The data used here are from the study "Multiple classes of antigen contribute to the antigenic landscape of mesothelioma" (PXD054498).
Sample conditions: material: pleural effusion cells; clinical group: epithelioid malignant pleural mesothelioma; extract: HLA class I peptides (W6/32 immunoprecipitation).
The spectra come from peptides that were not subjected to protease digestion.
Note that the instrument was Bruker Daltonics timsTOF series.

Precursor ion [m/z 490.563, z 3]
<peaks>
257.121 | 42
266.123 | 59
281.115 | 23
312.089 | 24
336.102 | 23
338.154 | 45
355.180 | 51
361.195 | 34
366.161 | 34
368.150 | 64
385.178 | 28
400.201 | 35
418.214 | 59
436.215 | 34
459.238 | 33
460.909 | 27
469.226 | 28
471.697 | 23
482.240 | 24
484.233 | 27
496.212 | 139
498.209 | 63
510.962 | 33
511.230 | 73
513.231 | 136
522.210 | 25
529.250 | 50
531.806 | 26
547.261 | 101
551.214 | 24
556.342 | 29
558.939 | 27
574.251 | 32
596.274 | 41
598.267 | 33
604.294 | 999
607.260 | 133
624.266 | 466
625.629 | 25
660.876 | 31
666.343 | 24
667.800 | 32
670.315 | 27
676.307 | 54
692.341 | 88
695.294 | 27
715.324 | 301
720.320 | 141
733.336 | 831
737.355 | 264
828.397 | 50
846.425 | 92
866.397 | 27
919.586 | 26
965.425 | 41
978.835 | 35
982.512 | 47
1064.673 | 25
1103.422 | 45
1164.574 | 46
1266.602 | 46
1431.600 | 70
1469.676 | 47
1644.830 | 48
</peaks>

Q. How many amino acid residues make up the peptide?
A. 11 residues long.

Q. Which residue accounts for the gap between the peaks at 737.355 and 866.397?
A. Peak-to-peak difference 129.042; matches glutamate (E), residue mass 129.043.

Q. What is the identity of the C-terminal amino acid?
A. It is tryptophan (W).

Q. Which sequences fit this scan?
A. TEHQQLEGWRW [0.99]

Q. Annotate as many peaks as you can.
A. int. QQ at 257.121, int. HQ at 266.123, y2 at 361.195, b3 at 368.150, int. GWR at 400.201, b4 at 496.212, int. EGWR at 529.250, y3 at 547.261, a5 at 596.274, y4 at 604.294, b5 at 624.266, y10-NH3^2+ at 676.307, y5-H2O at 715.324, b6-NH3 at 720.320, y5 at 733.336, b6 at 737.355, y6-H2O at 828.397, y6 at 846.425, b7 at 866.397, precursor at 1469.676